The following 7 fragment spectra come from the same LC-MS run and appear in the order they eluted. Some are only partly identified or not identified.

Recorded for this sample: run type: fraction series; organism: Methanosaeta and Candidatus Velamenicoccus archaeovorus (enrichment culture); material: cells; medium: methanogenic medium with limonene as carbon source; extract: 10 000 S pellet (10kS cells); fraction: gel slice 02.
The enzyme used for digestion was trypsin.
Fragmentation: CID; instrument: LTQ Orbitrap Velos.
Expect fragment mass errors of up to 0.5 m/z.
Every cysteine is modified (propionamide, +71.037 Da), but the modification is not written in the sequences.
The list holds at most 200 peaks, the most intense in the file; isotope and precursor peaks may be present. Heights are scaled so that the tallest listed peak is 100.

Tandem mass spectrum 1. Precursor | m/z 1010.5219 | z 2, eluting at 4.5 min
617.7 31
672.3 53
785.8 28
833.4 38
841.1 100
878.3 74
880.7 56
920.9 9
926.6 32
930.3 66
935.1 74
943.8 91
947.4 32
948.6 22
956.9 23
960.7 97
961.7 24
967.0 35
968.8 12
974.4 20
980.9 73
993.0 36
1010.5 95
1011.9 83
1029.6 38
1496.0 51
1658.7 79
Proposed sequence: unknown

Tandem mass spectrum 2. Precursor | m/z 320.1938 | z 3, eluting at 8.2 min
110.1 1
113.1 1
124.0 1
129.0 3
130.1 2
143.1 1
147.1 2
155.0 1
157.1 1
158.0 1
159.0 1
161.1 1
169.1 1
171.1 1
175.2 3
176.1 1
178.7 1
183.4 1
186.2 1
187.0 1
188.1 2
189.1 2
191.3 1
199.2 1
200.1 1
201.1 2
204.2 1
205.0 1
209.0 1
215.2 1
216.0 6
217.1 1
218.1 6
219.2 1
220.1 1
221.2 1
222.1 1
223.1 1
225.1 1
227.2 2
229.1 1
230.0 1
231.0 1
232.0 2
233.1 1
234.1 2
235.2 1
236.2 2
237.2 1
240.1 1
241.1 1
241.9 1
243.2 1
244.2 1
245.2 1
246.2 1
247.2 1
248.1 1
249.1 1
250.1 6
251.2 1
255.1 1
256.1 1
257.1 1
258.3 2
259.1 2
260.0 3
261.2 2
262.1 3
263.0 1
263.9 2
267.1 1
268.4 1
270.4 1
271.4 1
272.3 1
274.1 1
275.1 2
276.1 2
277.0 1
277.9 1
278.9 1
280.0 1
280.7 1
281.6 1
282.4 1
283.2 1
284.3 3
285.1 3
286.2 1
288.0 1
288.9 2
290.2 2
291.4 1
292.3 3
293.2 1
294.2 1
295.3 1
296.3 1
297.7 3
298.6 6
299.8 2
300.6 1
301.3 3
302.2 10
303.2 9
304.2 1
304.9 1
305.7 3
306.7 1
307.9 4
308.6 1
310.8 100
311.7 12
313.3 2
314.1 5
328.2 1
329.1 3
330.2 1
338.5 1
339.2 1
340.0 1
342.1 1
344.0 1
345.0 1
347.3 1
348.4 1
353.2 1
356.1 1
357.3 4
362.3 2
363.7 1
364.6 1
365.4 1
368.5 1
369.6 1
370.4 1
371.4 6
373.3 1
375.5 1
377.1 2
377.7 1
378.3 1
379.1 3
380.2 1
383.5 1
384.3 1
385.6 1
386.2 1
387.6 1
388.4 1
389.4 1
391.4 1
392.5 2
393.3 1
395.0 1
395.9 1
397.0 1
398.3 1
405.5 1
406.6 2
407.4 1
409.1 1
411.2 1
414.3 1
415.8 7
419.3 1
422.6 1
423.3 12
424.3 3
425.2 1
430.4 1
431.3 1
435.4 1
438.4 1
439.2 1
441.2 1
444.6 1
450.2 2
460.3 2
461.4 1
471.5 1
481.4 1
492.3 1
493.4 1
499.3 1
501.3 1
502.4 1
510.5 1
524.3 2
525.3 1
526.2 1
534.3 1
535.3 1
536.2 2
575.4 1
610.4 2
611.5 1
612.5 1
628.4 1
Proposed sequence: RKVDIEAK
Match confidence: fair
Explained peaks: 218.1 is y2; 371.4 is b6²⁺; 250.1 is b4²⁺; 147.1 is y1; 460.3 is y4; 461.4 is y4 13C

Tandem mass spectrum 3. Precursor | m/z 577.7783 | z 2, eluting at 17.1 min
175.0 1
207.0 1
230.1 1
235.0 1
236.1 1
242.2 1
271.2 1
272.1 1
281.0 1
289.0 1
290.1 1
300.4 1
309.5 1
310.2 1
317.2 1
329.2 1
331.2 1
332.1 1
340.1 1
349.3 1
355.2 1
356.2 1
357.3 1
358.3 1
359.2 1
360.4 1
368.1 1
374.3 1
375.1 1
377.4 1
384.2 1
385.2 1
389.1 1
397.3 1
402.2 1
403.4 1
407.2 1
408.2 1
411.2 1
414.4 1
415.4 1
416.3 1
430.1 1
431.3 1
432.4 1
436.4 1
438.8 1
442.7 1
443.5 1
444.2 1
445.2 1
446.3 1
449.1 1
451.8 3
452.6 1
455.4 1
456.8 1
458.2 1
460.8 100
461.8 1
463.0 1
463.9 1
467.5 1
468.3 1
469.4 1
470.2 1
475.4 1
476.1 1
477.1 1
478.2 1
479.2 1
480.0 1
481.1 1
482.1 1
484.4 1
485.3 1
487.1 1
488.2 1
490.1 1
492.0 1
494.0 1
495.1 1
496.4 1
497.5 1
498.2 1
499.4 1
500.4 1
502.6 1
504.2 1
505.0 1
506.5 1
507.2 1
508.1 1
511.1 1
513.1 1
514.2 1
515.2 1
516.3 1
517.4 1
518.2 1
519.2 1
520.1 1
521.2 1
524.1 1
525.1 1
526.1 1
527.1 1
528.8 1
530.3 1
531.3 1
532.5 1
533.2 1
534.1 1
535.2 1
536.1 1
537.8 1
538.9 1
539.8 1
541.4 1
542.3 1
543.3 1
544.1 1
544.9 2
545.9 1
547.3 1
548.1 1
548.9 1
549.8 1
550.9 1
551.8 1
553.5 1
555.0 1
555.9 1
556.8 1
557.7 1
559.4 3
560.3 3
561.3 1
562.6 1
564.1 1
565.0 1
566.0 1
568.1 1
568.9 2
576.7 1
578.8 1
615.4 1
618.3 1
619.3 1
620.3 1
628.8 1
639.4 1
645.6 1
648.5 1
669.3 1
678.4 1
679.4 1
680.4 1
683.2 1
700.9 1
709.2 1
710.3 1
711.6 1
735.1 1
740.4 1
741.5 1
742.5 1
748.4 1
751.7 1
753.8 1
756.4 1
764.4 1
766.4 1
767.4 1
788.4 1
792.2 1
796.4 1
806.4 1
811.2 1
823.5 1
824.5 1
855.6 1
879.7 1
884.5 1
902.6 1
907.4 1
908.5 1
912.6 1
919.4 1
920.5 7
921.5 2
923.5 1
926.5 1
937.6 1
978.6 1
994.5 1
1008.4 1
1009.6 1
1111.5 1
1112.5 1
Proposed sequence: YAPGSTTQMAK
Match confidence: good
Mods: none
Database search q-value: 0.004
Explained peaks: 460.8 is y9²⁺; 451.8 is y9-H2O²⁺; 560.3 is y5-H2O; 559.4 is b6-H2O; 561.3 is y5-H2O 13C

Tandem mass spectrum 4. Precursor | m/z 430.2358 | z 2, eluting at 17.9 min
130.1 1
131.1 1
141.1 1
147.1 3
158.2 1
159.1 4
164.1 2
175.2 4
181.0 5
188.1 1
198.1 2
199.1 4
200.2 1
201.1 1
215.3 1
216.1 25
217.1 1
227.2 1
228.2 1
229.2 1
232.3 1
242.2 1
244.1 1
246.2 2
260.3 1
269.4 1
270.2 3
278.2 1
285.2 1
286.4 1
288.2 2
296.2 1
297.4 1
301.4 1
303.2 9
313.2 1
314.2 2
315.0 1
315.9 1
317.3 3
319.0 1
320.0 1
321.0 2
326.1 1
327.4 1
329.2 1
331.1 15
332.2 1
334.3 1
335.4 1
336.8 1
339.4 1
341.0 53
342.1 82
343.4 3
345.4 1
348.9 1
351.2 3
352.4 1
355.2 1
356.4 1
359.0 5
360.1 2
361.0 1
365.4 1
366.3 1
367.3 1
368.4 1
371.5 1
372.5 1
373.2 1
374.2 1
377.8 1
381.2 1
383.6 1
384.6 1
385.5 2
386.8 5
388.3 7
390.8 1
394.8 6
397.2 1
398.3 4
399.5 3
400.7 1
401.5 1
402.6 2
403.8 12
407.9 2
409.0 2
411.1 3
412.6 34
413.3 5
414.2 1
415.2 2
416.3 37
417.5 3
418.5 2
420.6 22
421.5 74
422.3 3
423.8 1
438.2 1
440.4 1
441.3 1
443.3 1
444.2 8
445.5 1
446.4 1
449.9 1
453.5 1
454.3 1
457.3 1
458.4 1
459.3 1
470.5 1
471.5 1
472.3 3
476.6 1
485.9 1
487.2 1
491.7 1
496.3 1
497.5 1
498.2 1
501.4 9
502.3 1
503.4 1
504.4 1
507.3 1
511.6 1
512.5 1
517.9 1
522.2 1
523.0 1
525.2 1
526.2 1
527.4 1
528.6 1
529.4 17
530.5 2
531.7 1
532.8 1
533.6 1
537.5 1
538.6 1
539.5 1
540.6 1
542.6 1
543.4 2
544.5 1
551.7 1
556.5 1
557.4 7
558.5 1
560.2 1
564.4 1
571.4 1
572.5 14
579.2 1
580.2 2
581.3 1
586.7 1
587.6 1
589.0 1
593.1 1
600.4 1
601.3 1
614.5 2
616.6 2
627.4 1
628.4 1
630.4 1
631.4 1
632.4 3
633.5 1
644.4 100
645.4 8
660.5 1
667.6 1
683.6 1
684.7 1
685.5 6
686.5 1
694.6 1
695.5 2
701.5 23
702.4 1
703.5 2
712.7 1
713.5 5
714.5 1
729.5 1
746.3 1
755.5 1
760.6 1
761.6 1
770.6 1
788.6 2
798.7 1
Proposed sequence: SQDIIQR
Match confidence: good
Mods: none
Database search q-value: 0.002
Explained peaks: 644.4 is y5; 421.5 is p-H2O²⁺; 416.3 is y3; 216.1 is b2; 529.4 is y4; 331.1 is b3; 303.2 is y2 or a3; 444.2 is b4; 645.4 is y5 13C; 557.4 is b5; 685.5 is b6; 386.8 is y6²⁺; 175.2 is y1; 199.1 is b2-NH3; 398.3 is y3-H2O; 417.5 is y3 13C; 530.5 is y4 13C; 558.5 is b5 13C; 686.5 is b6 13C

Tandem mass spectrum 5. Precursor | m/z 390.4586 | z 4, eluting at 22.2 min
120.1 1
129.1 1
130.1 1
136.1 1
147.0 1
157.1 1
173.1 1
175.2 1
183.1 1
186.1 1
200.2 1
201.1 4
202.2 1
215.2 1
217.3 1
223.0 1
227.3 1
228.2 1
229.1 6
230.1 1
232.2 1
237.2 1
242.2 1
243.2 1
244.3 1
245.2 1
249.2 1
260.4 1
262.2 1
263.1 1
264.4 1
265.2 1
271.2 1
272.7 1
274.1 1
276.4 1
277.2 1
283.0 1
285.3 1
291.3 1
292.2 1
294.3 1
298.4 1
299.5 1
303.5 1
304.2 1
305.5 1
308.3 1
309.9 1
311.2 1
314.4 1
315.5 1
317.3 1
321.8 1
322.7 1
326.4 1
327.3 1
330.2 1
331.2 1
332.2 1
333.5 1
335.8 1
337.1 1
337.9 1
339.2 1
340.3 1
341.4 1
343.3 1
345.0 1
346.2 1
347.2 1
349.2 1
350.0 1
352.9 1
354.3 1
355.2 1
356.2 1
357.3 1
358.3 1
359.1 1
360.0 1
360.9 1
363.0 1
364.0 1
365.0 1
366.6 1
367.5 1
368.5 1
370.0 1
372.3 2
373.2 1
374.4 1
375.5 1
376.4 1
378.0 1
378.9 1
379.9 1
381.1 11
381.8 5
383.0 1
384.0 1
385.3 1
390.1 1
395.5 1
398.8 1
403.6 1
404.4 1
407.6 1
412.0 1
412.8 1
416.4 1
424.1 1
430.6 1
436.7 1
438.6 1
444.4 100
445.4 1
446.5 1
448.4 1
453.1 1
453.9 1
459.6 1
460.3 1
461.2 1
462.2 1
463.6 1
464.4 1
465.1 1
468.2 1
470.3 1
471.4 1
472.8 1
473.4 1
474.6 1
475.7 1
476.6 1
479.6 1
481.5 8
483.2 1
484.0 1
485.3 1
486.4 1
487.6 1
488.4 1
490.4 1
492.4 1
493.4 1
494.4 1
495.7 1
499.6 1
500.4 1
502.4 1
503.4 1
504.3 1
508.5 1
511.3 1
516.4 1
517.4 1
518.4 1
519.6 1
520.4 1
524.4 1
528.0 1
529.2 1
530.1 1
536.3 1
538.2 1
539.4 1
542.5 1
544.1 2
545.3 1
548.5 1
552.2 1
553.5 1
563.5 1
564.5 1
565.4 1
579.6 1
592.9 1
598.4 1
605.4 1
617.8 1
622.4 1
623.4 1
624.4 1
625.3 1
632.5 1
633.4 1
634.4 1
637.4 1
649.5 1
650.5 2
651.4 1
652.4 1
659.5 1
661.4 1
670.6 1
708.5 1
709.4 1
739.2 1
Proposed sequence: VEPFAAHHQGPQIK
Match confidence: fair
Explained peaks: 444.4 is y12³⁺; 481.5 is y13-H2O³⁺; 229.1 is b2; 201.1 is a2

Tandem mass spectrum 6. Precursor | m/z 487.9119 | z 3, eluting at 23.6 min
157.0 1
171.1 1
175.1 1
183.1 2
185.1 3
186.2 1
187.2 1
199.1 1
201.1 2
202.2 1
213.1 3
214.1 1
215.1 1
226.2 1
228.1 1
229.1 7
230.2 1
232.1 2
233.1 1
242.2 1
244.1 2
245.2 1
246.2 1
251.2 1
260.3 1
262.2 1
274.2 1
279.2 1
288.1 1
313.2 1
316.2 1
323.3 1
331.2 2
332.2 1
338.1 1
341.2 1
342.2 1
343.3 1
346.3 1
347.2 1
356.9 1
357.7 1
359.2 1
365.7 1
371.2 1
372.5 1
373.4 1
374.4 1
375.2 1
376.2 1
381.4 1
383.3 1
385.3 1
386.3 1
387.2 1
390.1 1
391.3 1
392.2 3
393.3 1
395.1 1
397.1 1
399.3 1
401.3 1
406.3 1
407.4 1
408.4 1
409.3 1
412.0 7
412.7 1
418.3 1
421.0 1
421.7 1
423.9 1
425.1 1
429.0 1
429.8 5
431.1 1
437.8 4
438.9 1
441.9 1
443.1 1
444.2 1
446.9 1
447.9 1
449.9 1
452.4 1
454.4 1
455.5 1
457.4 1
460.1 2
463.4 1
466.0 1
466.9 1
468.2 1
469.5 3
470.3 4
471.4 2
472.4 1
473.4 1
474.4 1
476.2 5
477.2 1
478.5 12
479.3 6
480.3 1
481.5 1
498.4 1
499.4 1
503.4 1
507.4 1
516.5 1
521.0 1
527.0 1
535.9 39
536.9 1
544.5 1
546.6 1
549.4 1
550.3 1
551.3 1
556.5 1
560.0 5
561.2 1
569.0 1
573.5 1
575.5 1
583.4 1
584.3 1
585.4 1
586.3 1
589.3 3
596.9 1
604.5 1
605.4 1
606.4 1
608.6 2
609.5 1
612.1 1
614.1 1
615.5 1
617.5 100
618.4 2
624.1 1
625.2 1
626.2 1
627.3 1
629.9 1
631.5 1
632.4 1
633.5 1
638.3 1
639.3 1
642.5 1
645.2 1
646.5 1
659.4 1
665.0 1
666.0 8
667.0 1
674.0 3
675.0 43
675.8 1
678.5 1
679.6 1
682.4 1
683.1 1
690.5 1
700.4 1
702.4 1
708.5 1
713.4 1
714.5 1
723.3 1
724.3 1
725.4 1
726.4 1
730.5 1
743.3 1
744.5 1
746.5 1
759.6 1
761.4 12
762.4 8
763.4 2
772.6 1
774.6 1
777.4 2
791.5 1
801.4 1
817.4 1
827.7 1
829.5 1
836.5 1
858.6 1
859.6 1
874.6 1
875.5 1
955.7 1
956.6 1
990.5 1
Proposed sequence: IDYPDQGEATKKP
Match confidence: good
Mods: none
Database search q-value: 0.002
Explained peaks: 617.5 is y11²⁺; 675.0 is y12²⁺; 535.9 is y10²⁺; 761.4 is a7; 478.5 is y9-H2O²⁺; 666.0 is y12-H2O²⁺; 412.0 is y11³⁺; 229.1 is b2; 429.8 is y8²⁺; 392.2 is b3; 674.0 is b12²⁺; 201.1 is a2; 244.1 is y2; 393.3 is b3 13C

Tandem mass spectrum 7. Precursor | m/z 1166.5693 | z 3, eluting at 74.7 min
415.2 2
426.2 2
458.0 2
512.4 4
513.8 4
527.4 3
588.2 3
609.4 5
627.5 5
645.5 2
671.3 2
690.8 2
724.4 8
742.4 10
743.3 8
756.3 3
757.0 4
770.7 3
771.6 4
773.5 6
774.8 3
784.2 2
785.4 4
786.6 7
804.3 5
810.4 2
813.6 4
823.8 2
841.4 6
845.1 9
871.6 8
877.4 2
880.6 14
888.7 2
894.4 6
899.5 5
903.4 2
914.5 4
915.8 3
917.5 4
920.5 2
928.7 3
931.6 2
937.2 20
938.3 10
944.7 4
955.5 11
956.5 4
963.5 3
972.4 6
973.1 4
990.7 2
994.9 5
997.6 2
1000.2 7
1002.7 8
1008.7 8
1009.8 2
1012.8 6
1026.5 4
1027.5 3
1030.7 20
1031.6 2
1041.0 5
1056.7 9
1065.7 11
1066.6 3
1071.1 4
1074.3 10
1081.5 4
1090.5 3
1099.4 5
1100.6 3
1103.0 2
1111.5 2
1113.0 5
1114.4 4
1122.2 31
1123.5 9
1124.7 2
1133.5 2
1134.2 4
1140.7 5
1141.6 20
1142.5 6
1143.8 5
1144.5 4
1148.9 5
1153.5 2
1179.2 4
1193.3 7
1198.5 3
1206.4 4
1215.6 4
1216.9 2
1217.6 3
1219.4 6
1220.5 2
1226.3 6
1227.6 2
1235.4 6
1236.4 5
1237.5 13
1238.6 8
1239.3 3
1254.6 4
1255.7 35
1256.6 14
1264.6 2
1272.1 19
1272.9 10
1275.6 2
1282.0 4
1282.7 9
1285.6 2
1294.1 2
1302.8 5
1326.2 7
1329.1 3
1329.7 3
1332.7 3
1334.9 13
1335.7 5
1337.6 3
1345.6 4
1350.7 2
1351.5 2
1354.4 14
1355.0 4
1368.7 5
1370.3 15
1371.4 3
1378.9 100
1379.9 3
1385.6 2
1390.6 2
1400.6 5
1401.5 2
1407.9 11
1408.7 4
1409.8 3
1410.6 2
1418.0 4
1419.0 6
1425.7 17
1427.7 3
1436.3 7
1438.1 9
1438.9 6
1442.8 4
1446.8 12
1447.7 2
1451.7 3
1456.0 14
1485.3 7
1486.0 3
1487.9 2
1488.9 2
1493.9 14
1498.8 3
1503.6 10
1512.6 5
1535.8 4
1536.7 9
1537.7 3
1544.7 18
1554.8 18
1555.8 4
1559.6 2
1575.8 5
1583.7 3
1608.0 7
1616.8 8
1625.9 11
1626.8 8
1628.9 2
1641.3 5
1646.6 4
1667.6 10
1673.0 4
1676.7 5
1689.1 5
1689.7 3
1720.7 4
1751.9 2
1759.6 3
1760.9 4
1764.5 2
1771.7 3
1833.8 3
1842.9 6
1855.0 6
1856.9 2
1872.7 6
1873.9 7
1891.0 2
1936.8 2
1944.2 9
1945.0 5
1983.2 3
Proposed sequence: none found